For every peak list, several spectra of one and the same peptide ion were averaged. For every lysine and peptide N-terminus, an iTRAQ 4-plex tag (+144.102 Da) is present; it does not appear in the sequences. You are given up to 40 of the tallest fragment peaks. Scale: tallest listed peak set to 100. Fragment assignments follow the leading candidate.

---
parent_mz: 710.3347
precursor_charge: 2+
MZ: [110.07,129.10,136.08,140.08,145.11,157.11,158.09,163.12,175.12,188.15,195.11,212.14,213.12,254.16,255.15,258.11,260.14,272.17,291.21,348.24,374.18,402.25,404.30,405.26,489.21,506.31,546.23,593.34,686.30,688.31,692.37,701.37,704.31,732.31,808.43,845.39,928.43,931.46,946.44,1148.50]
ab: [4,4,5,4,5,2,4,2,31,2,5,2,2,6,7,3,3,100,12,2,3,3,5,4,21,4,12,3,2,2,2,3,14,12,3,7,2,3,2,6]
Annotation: intact tag (145.11); y1-H2O (157.11); y1-NH3 (158.09); y1 (175.12); y2-H2O (254.16); y2-NH3 (255.15); b1 (260.14); y2 (272.17); b2 (374.18); b3 (489.21); b4 (546.23); a5 (704.31); b5 (732.31); b6 (845.39); b7-H2O (928.43); y8 (931.46); b7 (946.44); b9 (1148.50)
Peptide: DNDGWLTSDPR (99%)
Explained intensity: 76%; Bonds covered: 9 of 10; Stretches of unproven order: S8-D9

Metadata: The sample under study is from Plasmodium falciparum. Spectra were acquired by HCD fragmentation.